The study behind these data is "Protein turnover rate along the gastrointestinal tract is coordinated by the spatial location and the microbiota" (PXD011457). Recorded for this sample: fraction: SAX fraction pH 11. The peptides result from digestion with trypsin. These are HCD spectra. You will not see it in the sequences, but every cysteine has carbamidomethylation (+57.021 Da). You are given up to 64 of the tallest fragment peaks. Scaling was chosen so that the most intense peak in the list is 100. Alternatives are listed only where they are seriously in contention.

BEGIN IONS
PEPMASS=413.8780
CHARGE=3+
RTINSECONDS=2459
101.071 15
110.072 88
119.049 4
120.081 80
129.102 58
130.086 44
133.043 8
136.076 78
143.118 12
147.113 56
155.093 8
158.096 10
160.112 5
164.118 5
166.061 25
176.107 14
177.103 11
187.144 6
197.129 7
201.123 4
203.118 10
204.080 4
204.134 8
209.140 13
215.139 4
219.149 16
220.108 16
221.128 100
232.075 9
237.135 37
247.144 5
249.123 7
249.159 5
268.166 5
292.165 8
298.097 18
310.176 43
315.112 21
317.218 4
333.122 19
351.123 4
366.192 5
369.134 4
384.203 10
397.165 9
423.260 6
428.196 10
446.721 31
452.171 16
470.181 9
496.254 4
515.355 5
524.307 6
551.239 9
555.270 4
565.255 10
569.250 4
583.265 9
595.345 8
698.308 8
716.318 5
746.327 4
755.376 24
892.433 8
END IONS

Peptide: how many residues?
10 residues.

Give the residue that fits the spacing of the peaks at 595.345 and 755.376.
The gap equals 160.031 and corresponds to cysteine (C) with carbamidomethylation, which has a residue mass of 160.031.

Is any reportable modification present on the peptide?
Negative.

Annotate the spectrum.
mz,ion
147.113,y1 +K
310.176,y2 +Y
423.260,y3 +I
524.307,y4 +T
595.345,y5 +A
755.376,y6 +C
892.433,y7 +H
446.721,y7^2+
496.254,y8^2+ +V
249.123,b2 +TF
716.318,b6
129.102,y1-18
130.086,y1-17
292.165,y2-18
698.308,b6-18
221.128,a2
187.144,int. TI-28
197.129,int. TI-18
204.080,int. CA-28
209.140,int. VH-28
215.139,int. TI
219.149,int. FV-28
232.075,int. CA
237.135,int. VH
247.144,int. FV
298.097,int. HC
315.112,int. CAT-18
333.122,int. CAT
369.134,int. HCA
384.203,int. FVH
397.165,int. VHC
470.181,int. HCAT
110.072,imm H
120.081,imm F
133.043,imm C(cam)
136.076,imm Y

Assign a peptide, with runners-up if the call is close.
TFVHCATIYK
How sure: firm

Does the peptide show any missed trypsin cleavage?
Zero.

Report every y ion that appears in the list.
y1, y2, y3, y4, y5, y6, y7 and y8.

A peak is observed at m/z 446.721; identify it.
m/z 446.721 is y7^2+: the last 7 residues (HCATIYK), charge 2+.